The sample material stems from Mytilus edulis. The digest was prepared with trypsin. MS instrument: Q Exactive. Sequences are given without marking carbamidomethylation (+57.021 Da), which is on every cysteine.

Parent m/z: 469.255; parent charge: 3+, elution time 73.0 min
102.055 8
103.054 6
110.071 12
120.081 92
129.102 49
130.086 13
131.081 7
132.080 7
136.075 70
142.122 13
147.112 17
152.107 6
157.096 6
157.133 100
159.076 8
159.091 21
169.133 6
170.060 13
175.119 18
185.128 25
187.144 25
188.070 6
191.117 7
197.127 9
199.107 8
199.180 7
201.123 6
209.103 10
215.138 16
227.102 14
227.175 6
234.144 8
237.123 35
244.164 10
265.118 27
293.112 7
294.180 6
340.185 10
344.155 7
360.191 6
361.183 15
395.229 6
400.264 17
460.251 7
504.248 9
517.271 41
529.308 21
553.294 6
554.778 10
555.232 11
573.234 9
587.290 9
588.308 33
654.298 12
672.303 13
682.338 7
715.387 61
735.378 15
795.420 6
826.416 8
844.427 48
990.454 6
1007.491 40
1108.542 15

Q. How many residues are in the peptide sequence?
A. 11 residues long.

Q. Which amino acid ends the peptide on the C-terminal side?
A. Lysine (K)

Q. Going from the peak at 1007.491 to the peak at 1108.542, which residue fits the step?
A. gap=101.051; residue=threonine (T); residue mass=101.048

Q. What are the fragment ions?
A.
147.112: y(1)
244.164: y(2)
400.264: y(3)
529.308: y(4)
715.387: y(5)
844.427: y(6)
1007.491: y(7)
504.248: y(7)(2+)
1108.542: y(8)
554.778: y(8)(2+)
185.128: b(2)
129.102: y(1)-H2O
130.086: y(1)-NH3
826.416: y(6)-H2O
157.133: a(2)
187.144: internal LT-CO
197.127: internal LT-H2O
199.180: internal IL-CO
215.138: internal LT
227.175: internal IL
237.123: internal TY-CO
265.118: internal TY
293.112: internal YE
102.055: imm(E)
136.075: imm(Y)
159.091: imm(W)

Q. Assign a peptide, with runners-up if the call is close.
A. AILTYEWERPK
Match probability: 0.99

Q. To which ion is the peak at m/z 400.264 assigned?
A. m/z 400.264 = y(3); the last 3 residues (RPK), charge 1+.